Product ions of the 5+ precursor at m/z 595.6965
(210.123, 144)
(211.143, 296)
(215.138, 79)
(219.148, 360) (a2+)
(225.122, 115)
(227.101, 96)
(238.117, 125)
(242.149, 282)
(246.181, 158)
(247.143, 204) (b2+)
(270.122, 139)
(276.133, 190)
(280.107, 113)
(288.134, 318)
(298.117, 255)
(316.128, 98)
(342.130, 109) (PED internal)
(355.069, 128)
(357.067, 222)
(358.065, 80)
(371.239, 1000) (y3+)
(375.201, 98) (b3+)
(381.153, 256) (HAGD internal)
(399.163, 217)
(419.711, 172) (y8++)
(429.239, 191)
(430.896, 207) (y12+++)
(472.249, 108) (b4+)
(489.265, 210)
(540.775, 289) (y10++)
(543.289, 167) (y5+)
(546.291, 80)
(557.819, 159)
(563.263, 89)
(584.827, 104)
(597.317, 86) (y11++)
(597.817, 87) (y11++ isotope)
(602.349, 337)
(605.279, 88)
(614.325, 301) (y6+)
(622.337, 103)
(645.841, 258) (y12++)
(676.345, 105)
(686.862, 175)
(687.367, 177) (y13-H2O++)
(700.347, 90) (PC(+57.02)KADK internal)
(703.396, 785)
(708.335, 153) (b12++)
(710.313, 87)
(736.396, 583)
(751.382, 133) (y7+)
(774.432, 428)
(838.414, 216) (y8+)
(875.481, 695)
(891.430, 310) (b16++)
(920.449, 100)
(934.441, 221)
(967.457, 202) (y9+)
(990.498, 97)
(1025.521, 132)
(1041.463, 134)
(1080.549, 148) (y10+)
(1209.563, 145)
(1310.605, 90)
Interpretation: VFQPC(+57.02)KADKPEDPATPIIESHAGDPVR
Match confidence: firm, 99%
Also possible: none close
Modified residues: carbamidomethylation on C5
Bond coverage: 13 of 26
From protein: Plastocyanin-like domain-containing protein (NITMOv2_3660, A0A0K2GHG0)
Residues whose order the peaks leave open: V1-F2, C5-D12, P13-T15, G23-D24, P25-R27

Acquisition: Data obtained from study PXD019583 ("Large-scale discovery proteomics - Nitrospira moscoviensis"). Species of origin: Nitrospira moscoviensis. Recorded for this sample: run type: fraction series; strain: M-1; genome: NZ_CP011801.1; material: cells; medium: NOB mineral salts medium with nitrite; setting: membrane bioreactor, steady state; extract: soluble protein fraction, high pH reversed-phase fractionated; fraction: high pH fraction 3. Protein cleavage by trypsin. Instrument | Q Exactive.